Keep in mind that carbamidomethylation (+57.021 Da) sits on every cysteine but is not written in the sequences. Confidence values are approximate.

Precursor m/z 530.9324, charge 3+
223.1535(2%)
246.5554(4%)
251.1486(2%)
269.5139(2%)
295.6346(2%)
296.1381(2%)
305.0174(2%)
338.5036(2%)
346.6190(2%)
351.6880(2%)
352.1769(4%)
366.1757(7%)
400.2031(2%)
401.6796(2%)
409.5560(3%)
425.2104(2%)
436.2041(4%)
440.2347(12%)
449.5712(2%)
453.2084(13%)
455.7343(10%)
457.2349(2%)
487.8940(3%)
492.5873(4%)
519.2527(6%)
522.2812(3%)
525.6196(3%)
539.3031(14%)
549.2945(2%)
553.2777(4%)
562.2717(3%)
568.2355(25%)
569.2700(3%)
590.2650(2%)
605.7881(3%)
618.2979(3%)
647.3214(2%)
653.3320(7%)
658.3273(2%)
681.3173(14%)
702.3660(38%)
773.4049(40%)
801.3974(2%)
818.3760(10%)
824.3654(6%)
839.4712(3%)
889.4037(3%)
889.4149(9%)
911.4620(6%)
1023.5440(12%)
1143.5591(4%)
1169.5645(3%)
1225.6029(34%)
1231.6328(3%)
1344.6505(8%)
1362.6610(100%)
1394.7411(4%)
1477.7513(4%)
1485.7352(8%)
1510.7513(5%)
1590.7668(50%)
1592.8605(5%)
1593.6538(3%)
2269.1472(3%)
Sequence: DIHSDLHAYVQHR, firm
Formula: C69H103N23O21
Theoretical neutral mass: 1589.7699 Da
Mass error: +3.4 ppm
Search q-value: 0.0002
Assigned peaks: y11 at 1362.6610, precursor at 1590.7668, y6 at 773.4049, y5 at 702.3660, y10 at 1225.6029, b5 at 568.2355, b6 at 681.3173, y4 at 539.3031, b4 at 453.2084, y3 at 440.2347, y8 at 1023.5440, b7 at 818.3760, y7 2+ at 455.7343, b8 at 889.4149, y11-H2O at 1344.6505, b3 at 366.1757, y12 3+ at 492.5873, b8-H2O 2+ at 436.2041, y4-NH3 at 522.2812, internal-IH-CO at 223.1535, internal-IH at 251.1486, a4 at 425.2104, y5 2+ at 351.6880

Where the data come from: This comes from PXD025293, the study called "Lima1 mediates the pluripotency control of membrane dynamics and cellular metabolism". Organism of origin: Mus musculus. The sample: treatment: proximity-dependent biotinylation of Lima1 interactors; extract: anti-biotin antibody enrichment of biotinylated peptides. The proteins underwent trypsin digestion. Spectrometer: timsTOF Pro. Peaks come from MaxQuant's processed lists, in which most multiply charged fragments are given as 1+.